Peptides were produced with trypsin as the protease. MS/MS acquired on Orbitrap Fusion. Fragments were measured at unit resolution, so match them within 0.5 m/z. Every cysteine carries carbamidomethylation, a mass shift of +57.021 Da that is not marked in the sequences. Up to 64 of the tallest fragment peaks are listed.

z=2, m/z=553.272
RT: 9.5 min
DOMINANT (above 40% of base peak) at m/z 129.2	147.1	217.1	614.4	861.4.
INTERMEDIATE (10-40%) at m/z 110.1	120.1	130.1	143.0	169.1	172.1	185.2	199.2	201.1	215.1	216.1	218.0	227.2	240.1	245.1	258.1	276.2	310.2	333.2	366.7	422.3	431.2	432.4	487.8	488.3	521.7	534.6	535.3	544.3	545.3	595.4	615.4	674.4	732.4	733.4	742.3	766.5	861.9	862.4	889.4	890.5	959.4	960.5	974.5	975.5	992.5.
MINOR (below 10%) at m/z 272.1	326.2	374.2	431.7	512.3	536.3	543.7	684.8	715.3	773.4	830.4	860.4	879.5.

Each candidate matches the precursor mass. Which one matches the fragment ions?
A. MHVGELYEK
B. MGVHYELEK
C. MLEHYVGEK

C.

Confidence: confident
Assigned peaks: [(217.1, "a2"), (861.4, "y7"), (129.2, "y1-H2O"), (147.1, "y1"), (732.4, "y6"), (245.1, "b2"), (595.4, "y5"), (432.4, "y4"), (333.2, "y3"), (487.8, "y8++"), (276.2, "y2"), (974.5, "y8"), (258.1, "y2-H2O"), (959.4, "b8"), (674.4, "b5"), (733.4, "y6 isotope"), (227.2, "b2-H2O"), (975.5, "y8 isotope"), (544.3, "precursor-H2O++"), (366.7, "y6++"), (431.2, "y7++"), (110.1, "H immonium"), (715.3, "y6-NH3"), (773.4, "b6"), (374.2, "b3"), (830.4, "b7")]